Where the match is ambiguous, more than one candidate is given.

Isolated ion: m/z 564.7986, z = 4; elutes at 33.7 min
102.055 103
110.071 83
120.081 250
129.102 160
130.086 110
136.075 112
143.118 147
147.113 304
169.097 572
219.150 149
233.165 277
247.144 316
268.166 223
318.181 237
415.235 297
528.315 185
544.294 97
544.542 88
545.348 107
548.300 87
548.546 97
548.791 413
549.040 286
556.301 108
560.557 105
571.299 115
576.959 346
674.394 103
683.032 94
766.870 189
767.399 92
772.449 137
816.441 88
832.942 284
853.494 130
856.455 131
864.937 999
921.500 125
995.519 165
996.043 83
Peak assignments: 102.055 Imm-E | 120.081 Imm-F | 129.102 y1-H2O | 130.086 y1-NH3 | 147.113 y1 | 169.097 b2 | 219.150 int. VF-CO | 247.144 int. VF | 268.166 b3 | 318.181 int. AVF | 415.235 b4 | 528.315 b5 | 545.348 y4 | 576.959 y14 3+ | 674.394 y5 | 766.870 y12 2+ | 832.942 y14-CH4SO 2+ | 864.937 y14 2+
Best candidate: PAVFIPVNRSPEM[Oxidation]QEERLK
Confidence in the match: 90%
Mods: oxidation on M13
Elemental formula: C99H162N28O30S
Monoisotopic mass: 2255.1732 Da
Share of listed intensity explained: 62%
Bond coverage: 8 of 18
Protein match: Probable ATP-dependent RNA helicase DHX37 (DHX37, Q8IY37)
Location: 233-251
Neutral mass: 2255.165 Da
Order not shown by the fragments: P1-A2, P6-V7, N8-Q14, E16-L18

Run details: The biological material was derived from Homo sapiens. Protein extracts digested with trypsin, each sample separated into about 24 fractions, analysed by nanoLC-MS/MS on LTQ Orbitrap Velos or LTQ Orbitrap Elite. The digest was prepared with trypsin. The experiment used HCD for fragmentation.